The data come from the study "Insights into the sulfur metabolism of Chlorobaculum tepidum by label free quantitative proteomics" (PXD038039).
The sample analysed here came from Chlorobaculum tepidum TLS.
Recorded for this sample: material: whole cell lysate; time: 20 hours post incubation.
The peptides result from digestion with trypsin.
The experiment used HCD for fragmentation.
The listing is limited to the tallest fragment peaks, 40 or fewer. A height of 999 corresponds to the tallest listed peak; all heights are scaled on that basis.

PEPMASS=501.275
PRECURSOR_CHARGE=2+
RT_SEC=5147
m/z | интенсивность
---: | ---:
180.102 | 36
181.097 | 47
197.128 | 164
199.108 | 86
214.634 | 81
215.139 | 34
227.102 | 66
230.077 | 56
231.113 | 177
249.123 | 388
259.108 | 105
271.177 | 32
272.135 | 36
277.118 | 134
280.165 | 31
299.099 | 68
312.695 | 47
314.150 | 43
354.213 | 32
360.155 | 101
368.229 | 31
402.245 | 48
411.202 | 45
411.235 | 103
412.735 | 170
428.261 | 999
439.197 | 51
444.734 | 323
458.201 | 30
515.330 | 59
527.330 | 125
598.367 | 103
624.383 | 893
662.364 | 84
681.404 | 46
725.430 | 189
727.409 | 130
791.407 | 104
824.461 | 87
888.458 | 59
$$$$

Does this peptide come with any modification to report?
The answer is no.

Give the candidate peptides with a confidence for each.
EFTPVPVGR
Confidence in the match: firm

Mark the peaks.
428.261 y4 | 214.634 y4^2 | 527.330 y5 | 624.383 y6 | 312.695 y6^2 | 725.430 y7 | 277.118 b2 | 411.235 y4-17 | 354.213 y7-18^2 | 259.108 b2-18 | 360.155 b3-18 | 249.123 a2 | 181.097 internal-TP-18 | 197.128 internal-PV | 199.108 internal-TP
Apparently also in the isolation window: LPEM(ox)LLNR/2 at m/z 501.28, with 402.245 y3 | 515.330 y4 | 662.364 y5 | 791.407 y6 | 888.458 y7